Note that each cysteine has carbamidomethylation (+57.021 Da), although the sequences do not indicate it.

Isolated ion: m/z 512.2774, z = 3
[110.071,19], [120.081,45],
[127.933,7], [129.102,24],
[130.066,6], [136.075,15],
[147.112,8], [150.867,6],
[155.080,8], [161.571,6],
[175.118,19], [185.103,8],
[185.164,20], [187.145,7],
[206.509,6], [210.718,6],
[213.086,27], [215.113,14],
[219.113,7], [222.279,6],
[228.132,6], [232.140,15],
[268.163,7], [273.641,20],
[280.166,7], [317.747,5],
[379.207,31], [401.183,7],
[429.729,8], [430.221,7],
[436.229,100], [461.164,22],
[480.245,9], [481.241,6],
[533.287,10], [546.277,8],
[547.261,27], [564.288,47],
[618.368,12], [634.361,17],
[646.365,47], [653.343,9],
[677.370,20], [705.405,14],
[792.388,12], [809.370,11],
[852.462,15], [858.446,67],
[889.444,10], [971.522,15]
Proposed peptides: {"IGAHPGLPDLQGFGR": 0.99}
Modified residues: none
Calculated monoisotopic mass: 1533.8052 Da
Error: +3.4 ppm
Matched intensity: 67%
Cleavages seen: 9 of 14
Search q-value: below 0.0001
Protein: 5-oxoprolinase subunit A (pxpA, A0ABM5M4J7)
Position in protein: 60-74
Protein's organism: Bacillus atrophaeus
Neutral mass: 1533.810 Da
Fragment ions: 110.071 imm(H) | 120.081 imm(F) | 155.080 int(PG) | 175.118 y1 | 213.086 int(PD) | 215.113 y2-NH3 | 232.140 y2 | 268.163 int(PGL) | 379.207 b4 | 429.729 b9^2+ | 436.229 y4 | 480.245 int(PGLPD) | 533.287 b6 | 547.261 y5-NH3 | 564.288 y5 | 618.368 a7 | 646.365 b7 | 677.370 y6 | 792.388 y7 | 858.446 b9 | 889.444 y8 | 971.522 b10

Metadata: Derived from Bacillus atrophaeus ATCC 9372. Conditions of this sample: strain: ATCC 9372; material: spores; extract: SDS-PAGE single band, trypsin digest. The digest was prepared with trypsin. The measurements were made on Q Exactive HF.